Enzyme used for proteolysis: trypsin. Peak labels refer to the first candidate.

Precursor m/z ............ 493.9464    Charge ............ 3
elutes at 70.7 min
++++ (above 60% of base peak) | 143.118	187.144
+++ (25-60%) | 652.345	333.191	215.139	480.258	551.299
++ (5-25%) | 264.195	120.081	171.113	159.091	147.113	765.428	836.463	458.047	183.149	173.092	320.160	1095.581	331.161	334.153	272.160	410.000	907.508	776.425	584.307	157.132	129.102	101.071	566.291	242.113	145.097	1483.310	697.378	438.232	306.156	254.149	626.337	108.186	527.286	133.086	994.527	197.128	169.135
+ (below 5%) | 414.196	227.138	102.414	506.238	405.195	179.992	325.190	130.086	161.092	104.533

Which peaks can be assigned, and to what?
y1 +K at 147.11, y2 +W at 333.19, y3 +F at 480.26, y4 +A at 551.30, y5 +T at 652.35, y6 +I at 765.43, y7 +A at 836.46, y8 +A at 907.51, y9 +S at 994.53, y10 +T at 1095.58, b2 +GI at 171.11, b3 +T at 272.16, y1-H2O at 129.10, y1-NH3 at 130.09, b3-H2O at 254.15, b8-H2O at 697.38, a2 at 143.12, TA-CO internal at 145.10, TA internal at 173.09, IT-CO internal at 187.14, IT-H2O internal at 197.13, IT internal at 215.14, TAF internal at 320.16, TSAA internal at 331.16, FW internal at 334.15, TAFW internal at 506.24, immonium F at 120.08, immonium W at 159.09

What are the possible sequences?
GITITSAAITAFWK
How sure: 99%

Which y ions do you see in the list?
y1, y2, y3, y4, y5, y6, y7, y8, y9 and y10.

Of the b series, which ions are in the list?
b2 and b3.